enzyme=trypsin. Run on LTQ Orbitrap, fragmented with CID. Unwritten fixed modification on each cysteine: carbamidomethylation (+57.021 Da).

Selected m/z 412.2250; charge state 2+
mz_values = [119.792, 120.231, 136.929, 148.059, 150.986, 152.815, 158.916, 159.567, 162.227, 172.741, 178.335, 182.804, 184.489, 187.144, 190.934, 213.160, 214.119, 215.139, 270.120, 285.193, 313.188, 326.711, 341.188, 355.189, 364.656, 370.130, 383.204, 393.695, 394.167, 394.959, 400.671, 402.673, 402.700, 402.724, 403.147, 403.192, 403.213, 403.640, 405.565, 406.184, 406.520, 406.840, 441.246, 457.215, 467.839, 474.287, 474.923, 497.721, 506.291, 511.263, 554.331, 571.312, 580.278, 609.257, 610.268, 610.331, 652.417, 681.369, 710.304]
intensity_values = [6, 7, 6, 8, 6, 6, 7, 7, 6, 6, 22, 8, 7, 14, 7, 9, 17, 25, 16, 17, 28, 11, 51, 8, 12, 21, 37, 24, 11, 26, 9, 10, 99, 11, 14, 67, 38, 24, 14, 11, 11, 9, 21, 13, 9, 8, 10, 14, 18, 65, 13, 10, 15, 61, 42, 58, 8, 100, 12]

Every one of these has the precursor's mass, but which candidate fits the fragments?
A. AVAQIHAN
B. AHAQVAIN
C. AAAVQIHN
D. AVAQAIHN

AAAVQIHN (C).

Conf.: high, 98%
Peak assignments:
y6: 681.369
y4: 511.263
y5: 610.331
y6++: 341.188
y3: 383.204
b4: 313.188
b5: 441.246
a4: 285.193
b3: 214.119
y2: 270.120
b6: 554.331